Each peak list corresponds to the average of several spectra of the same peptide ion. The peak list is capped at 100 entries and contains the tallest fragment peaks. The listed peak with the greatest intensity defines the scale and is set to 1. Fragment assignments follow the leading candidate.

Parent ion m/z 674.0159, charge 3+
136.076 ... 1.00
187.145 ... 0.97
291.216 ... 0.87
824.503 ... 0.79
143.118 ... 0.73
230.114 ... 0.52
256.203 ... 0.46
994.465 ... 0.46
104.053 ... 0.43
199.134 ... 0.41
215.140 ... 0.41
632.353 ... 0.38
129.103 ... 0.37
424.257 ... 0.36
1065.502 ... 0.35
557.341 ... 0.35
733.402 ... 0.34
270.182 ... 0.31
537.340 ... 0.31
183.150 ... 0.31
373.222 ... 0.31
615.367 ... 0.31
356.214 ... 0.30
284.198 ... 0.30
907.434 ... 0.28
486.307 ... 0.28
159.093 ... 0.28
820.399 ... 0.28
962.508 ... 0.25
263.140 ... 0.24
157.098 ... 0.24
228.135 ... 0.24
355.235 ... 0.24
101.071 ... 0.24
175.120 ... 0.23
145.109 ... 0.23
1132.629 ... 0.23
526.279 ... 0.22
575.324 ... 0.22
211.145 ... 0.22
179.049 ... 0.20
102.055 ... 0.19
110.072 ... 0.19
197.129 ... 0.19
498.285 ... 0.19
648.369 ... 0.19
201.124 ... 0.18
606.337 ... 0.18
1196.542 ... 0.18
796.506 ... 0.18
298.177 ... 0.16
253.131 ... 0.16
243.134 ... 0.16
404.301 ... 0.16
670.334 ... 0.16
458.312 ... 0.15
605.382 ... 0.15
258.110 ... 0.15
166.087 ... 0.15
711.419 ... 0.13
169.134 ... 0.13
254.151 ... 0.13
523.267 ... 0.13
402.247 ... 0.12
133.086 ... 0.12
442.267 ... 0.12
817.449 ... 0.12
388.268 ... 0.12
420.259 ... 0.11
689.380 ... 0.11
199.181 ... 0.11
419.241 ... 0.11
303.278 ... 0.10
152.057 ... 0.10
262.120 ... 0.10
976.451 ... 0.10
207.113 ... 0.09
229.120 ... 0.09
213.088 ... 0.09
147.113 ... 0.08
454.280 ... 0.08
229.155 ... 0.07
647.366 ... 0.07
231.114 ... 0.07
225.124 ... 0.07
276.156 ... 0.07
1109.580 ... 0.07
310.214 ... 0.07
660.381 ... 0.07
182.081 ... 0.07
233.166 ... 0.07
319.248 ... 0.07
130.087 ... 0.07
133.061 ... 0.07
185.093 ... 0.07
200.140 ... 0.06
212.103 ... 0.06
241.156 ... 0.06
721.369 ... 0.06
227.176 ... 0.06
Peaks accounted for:
mz,ion
104.053,M immonium
136.076,Y immonium
145.109,cleaved tag
175.120,y1
373.222,b2
458.312,a3
486.307,b3
557.341,b4
711.419,b6
796.506,a7
820.399,y6
824.503,b7
907.434,y7
976.451,y8-H2O
994.465,y8
1065.502,y9
1196.542,y10
Putative peptide: [iTRAQ4plex]-LDIAGPLMASSFSTYFR
Certainty: very strong, 99%
Could also be: none found
PTMs: an iTRAQ 4-plex tag on the N-terminus
Molecular formula: C90[13C]3H142N21[15N]O26S
Calculated mass: 2019.0257 Da
Matched intensity: 26%
Backbone bonds with an ion: 10 of 16
Residues whose order the peaks leave open: L1-D2, G5-P6, F12-F16

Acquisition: Sample species: Plasmodium falciparum. Fragmentation technique: HCD.